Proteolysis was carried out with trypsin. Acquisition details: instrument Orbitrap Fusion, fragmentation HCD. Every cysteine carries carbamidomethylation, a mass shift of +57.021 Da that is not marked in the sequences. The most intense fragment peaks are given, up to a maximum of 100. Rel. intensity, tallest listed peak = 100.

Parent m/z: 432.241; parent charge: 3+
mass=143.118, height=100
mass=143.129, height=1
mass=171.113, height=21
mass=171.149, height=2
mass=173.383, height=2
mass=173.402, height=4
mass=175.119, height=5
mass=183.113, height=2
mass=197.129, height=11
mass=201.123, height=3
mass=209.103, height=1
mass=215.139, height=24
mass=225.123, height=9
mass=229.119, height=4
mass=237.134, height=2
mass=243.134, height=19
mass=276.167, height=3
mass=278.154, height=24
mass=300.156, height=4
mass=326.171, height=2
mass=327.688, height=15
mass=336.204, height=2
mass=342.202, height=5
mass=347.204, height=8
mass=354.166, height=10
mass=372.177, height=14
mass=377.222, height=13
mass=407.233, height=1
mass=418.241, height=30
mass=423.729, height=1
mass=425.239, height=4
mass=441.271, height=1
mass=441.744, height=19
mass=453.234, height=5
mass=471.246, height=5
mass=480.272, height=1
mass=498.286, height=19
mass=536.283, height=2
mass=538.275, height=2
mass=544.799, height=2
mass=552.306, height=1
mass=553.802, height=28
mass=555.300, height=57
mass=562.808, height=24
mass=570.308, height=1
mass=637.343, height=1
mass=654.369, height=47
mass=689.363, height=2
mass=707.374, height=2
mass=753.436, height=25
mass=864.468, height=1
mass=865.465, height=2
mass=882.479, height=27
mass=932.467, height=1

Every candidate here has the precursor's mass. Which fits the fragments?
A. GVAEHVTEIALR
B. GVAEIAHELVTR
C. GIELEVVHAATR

The answer is GIELEVVHAATR, option C. b and y ions that find a matching peak: 1 for A, 2 for B and 16 for C.

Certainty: 0.99
What each peak is: 143.118 = a2, 171.113 = b2, 175.119 = y1, 201.123 = int. EV-CO, 209.103 = int. HA, 215.139 = int. IE-CO, 225.123 = int. IE-H2O, 229.119 = int. EV, 237.134 = int. VH, 243.134 = int. IE, 276.167 = y2, 278.154 = y5^2+, 300.156 = b3, 327.688 = y6^2+, 336.204 = int. VVH, 342.202 = int. LEV, 347.204 = y3, 354.166 = int. ELE-H2O, 372.177 = int. ELE, 377.222 = y7^2+, 418.241 = y4, 441.271 = int. LEVV, 441.744 = y8^2+, 471.246 = int. ELEV, 498.286 = y9^2+, 538.275 = y5-NH3, 553.802 = y10-H2O^2+, 555.300 = y5, 562.808 = y10^2+, 637.343 = y6-NH3, 654.369 = y6, 753.436 = y7, 864.468 = y8-H2O, 882.479 = y8